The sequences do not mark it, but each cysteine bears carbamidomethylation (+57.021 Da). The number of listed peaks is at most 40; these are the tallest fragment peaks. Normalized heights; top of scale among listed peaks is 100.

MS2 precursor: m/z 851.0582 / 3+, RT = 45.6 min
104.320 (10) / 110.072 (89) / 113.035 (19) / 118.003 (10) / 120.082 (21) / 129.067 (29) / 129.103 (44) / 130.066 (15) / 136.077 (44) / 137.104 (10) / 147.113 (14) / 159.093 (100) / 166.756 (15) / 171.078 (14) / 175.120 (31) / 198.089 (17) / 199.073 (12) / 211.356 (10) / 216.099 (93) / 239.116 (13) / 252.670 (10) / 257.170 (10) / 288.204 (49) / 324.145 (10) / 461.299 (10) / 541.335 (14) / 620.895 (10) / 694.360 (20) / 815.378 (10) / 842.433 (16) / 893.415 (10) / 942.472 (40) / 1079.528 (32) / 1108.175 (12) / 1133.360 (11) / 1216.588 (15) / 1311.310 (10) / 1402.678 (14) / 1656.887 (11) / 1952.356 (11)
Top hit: TNWDDM[Oxidation]EKIWHHTFYNELR - good
Formula: C115H159N31O34S | Bond coverage: 8 of 18 | Order not fixed by the main ion series: T1-N2, W3-I9, T13-F14, Y15-E17
Annotated peaks: 159.09: imm W, 216.10: b2, 110.07: imm H, 288.20: y2, 136.08: imm Y, 942.47: y7, 1079.53: y8, 175.12: y1, 120.08: imm F, 694.36: y5, 198.09: b2-H2O, 1216.59: y9, 1402.68: y10, 239.12: internal HT, 199.07: b2-NH3, 324.15: internal WH

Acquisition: Organism of origin: Homo sapiens. Recorded for this sample: clinical group: histologically normal; time: adult; material: B cells; extract: basic reversed-phase peptide fractionation; method: basic reversed-phase fractionation, LTQ Orbitrap Velos; fraction: 16. Method used for fragmentation: HCD.